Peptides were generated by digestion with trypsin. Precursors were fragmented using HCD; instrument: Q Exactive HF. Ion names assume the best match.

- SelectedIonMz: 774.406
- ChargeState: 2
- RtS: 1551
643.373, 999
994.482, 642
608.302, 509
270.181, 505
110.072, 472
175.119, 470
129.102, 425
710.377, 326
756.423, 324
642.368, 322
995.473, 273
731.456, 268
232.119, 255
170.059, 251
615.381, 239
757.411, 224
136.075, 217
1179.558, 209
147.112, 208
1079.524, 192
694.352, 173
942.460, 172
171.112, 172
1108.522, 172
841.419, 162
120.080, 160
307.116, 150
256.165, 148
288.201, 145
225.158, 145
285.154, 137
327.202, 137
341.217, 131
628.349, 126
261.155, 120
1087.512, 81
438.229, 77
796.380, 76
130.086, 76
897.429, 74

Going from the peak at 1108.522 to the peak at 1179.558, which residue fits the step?
A residue mass of 71.037, that of alanine (A), matches the observed gap of 71.036.

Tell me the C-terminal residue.
Lysine, K.

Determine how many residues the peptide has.
15 residues long.

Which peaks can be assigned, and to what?
y(1) +K: 147.112
y(2) +N: 261.155
y(5) +PSY: 608.302
y(7) +ST: 796.380
y(8) +T: 897.429
y(9) +P: 994.482
y(10) +N: 1108.522
y(11) +A: 1179.558
b(2) +LG: 171.112
b(3) +V: 270.181
y(1)-H2O: 129.102
y(1)-NH3: 130.086
int(GVV): 256.165
int(VAN): 285.154
int(GVVA): 327.202
imm Y: 136.075

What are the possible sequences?
1) LGVVANPTSTPSYNK [0.99]